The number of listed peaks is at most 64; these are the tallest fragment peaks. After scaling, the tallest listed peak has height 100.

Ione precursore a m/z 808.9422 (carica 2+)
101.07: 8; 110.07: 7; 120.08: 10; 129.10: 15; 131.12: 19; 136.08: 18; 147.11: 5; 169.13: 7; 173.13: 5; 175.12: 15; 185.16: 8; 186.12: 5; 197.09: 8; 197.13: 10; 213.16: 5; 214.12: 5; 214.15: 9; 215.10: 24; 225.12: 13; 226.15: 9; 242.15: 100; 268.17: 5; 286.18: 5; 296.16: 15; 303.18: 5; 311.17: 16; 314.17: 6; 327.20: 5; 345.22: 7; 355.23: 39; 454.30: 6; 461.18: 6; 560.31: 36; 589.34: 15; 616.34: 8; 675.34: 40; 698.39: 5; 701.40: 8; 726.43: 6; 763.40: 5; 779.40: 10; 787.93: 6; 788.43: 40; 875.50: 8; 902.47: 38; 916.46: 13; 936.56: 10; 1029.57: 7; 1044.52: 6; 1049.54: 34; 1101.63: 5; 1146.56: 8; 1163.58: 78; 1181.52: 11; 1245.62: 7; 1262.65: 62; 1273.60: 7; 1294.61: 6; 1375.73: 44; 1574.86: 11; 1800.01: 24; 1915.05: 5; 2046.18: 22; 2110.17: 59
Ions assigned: 101.07 imm Q, 120.08 imm F, 175.12 y1, 185.16 internal IV-CO, 186.12 internal VN-CO, 213.16 internal IV, 214.12 internal VN, 214.15 a2, 225.12 b2-NH3, 242.15 b2, 303.18 y2, 327.20 internal IVN, 355.23 b3, 454.30 b4, 560.31 y5, 675.34 y6, 698.39 b6-NH3, 788.43 y7, 902.47 y8, 1049.54 y9, 1146.56 y10-NH3, 1163.58 y10, 1245.62 y11-NH3, 1262.65 y11, 1375.73 y12
Best match: LQIVNFNLN(deam)GSLQR (confidence 99%)
Molecular formula: C71H117N21O22
Monoisotopic mass: 1615.8682 Da
Precursor mass error: +1.0 ppm
Explained intensity: 59%
Backbone bonds with an ion: 10 of 13
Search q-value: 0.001

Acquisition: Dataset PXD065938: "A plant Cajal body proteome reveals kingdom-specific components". Organism of origin: Nicotiana benthamiana. Experimental condition: material: leaf nuclear fractions and isolated Cajal bodies; extract: fluorescence-activated sorted nuclei and particles, crosslink reversed; method: label-free, Orbitrap Exploris 480, top20 HCD; pooled peak list. The enzyme used for digestion was trypsin. Processing: isotope clusters collapsed and converted to charge 1; other peaks left as measured.